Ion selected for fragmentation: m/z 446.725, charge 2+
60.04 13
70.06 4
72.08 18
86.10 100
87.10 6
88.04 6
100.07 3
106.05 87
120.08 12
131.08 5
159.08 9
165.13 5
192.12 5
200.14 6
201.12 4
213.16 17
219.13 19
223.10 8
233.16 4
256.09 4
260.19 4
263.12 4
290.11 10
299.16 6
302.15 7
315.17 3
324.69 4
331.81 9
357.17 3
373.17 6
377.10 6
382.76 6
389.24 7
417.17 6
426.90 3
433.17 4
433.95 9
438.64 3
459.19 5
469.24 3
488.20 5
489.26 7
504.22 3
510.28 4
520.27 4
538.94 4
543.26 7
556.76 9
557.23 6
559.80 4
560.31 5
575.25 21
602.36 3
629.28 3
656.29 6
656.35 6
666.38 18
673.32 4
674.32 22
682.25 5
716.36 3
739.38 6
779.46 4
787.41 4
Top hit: ASDVMAVLS, probability 0.99
Modifications: none; Share of listed intensity explained: 57%; Bonds covered: 6 of 8; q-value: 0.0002; Source protein: 20 kDa chaperonin, chloroplastic (L484_004086, W9R4V1); Precursor neutral mass: 891.435 Da
Explained peaks:
imm(L/I) 86.10
y1 106.05
b7 674.32
b6 575.25
y2 219.13
imm(V) 72.08
internal-VL 213.16
imm(S) 60.04
b2 159.08
y4 389.24
internal-VMA 302.15
y1-18 88.04
b4 373.17
y2-18 201.12
y5 520.27
b8 787.41
y7-18 716.36

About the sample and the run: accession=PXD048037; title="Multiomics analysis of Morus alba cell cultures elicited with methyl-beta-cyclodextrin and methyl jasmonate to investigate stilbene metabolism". The sample analysed here came from Morus alba. The sample: material: suspension culture cells; extract: total protein, phenol extraction, tryptic digest. The digestion used trypsin. MS instrument: 6550 iFunnel Q-TOF LC/MS | fragmentation: CID.